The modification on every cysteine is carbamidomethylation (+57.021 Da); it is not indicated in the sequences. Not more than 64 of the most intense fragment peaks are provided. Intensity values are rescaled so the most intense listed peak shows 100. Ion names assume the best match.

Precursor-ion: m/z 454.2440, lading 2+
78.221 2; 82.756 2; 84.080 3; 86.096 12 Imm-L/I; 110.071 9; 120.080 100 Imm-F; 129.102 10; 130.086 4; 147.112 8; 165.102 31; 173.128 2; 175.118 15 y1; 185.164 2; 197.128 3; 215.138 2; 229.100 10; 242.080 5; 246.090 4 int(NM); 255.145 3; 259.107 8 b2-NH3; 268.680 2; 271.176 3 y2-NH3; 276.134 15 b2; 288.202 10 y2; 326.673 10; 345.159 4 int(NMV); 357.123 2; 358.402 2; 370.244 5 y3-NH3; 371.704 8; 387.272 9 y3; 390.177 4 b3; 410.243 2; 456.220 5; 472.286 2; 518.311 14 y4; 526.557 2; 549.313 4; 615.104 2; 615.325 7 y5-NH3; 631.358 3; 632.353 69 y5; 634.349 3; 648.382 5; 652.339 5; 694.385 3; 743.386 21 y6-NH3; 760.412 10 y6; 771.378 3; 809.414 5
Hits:
* FQNMVIR (confident, 99%)
Molecular formula: C40H66N12O10S
Calculated mass: 906.4746 Da
Error: -1.2 ppm
Observed mass: 906.473 Da
Residues whose order the peaks leave open: none

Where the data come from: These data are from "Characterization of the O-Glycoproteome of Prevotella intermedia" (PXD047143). The sample was sourced from Prevotella intermedia ATCC 25611 = DSM 20706. The sample: strain: ATCC 25611. Digested with trypsin. Spectra from Orbitrap Fusion Lumos.